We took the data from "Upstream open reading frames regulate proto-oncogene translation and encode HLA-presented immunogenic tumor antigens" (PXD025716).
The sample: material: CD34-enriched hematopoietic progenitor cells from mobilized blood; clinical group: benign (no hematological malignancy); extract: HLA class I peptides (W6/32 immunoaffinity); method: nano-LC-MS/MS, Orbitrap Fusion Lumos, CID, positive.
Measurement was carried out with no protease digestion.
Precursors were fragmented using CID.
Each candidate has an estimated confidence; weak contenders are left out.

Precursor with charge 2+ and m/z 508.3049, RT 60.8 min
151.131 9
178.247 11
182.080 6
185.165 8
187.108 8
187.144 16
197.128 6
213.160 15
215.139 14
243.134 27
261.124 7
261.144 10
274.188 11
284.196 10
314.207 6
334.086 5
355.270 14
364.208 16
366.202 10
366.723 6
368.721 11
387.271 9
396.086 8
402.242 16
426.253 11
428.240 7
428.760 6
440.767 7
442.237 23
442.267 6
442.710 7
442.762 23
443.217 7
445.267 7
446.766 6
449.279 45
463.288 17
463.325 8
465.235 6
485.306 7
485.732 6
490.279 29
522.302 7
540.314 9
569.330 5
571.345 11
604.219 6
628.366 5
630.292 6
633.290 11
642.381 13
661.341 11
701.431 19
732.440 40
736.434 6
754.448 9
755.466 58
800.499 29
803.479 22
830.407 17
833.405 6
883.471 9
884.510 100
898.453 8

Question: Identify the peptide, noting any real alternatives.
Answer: KLLSEALEL
Posterior probability: 99%

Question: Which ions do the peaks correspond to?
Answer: 243.134 y2-18, 261.144 y2, 355.270 b3, 442.762 b8^2+, 443.217 EALE internal, 445.267 y4, 571.345 b5, 642.381 b6, 661.341 y6, 755.466 b7, 884.510 b8
Likely also present: TLVNSLIRV, 2+, precursor 507.82. Ions: 215.139 b2, 274.188 y2, 314.207 b3, 387.271 y3, 628.366 b6, 701.431 y6, 800.499 y7